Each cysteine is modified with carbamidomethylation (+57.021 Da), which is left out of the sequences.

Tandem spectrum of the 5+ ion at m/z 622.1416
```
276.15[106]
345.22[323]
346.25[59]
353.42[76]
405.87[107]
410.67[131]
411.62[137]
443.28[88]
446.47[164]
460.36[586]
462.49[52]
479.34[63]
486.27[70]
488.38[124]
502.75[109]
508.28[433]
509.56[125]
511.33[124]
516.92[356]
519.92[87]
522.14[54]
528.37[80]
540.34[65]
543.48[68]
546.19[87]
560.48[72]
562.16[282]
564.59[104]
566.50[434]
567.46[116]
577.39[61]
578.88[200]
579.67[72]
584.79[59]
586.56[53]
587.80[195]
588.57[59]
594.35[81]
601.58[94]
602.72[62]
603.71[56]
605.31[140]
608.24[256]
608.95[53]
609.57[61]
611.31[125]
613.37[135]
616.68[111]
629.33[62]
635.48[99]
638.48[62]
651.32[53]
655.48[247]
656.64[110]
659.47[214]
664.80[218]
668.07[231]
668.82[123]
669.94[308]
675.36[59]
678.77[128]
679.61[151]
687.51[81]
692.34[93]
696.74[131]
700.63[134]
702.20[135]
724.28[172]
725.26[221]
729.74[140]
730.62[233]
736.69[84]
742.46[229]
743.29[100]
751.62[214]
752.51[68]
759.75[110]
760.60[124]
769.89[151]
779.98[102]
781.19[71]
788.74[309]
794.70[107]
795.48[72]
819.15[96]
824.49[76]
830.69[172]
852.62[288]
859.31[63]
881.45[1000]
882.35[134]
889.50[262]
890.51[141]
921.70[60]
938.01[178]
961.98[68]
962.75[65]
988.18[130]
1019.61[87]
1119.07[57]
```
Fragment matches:
668.07	y11++
788.74	y14++ +GAL
852.62	y16++ +GA
988.18	y19++ +TLG
577.39	b5
460.36	b8++ +ENV
516.92	b9++ +L
566.50	b10++ +V
702.20	b13++ +TLG
730.62	b14++ +G
794.70	b16++ +AG
Candidate: RLHGIENVLVTLGGAGALLVTEHDAWHAR via the M+1 peak, probability 65%

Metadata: The sample was sourced from Cutibacterium granulosum DSM 20700. Protease used: trypsin. The instrument in this experiment was Orbitrap Fusion Lumos; ions were fragmented by CID. MS2 resolution: low (0.5 m/z tolerance).